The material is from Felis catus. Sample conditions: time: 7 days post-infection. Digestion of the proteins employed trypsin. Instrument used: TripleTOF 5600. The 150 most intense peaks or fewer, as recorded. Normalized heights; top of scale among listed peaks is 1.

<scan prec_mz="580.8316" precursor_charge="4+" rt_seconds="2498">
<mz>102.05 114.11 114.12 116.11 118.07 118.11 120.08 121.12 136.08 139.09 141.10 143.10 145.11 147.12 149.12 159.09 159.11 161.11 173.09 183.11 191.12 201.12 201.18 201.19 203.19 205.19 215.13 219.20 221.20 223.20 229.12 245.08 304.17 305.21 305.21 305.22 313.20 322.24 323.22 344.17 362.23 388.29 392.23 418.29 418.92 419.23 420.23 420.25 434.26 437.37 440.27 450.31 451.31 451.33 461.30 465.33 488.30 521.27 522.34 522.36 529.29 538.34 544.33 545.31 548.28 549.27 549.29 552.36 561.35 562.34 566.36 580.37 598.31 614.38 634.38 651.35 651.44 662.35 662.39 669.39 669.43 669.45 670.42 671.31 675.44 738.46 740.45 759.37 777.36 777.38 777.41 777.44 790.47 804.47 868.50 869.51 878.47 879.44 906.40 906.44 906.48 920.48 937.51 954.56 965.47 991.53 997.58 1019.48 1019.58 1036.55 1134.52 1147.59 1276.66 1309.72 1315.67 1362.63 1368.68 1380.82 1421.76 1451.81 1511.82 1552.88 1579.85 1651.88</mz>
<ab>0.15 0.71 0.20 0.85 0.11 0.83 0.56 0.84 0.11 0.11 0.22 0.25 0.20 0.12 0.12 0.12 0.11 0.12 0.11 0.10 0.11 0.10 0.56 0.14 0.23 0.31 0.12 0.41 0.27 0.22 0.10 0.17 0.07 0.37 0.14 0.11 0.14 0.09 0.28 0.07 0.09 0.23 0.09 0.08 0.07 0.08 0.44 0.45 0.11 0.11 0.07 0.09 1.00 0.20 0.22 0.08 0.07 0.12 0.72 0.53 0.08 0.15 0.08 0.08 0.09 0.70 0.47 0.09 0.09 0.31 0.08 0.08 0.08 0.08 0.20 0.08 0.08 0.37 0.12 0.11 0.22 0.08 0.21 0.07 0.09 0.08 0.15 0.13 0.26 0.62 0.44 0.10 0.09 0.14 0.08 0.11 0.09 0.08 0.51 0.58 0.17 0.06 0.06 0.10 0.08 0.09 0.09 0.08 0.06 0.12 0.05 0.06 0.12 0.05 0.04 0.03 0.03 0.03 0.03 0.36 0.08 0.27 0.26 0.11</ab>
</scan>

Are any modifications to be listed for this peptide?
Yes, the peptide has an iTRAQ 8-plex tag on the N-terminus, an iTRAQ 8-plex tag on K7 and an iTRAQ 8-plex tag on K12.

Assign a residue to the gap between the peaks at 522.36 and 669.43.
The distance between the peaks is 147.07, which fits the residue mass of phenylalanine (F), 147.07.

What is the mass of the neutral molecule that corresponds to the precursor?
The expression (m/z − 1.00728) × 4 evaluates to 2319.297 Da.

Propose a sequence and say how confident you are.
[iTRAQ8plex]-DELDELK[iTRAQ8plex]EAFAK[iTRAQ8plex]
Assignment confidence: near certain

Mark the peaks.
102.05 = imm E | 114.11 = tag reporter | 114.12 = tag reporter | 116.11 = tag reporter | 118.11 = tag reporter | 121.12 = tag reporter | 362.23 = y4-NH3++ | 420.23 = b1+ | 451.31 = y1+ | 522.36 = y2+ | 549.27 = b2+ | 634.38 = y11+++ | 662.35 = b3+ | 669.43 = y3+ | 740.45 = y4+ | 759.37 = b4-H2O+ | 777.38 = b4+ | 804.47 = int. ELK[iTRAQ8plex]E | 869.51 = y5+ | 906.44 = b5+ | 1451.81 = b7+ | 1651.88 = b9+

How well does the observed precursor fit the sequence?
With a calculated m/z of 580.8345, the error comes to -5.0 ppm.

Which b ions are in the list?
b1, b2, b3, b4, b5, b7 and b9.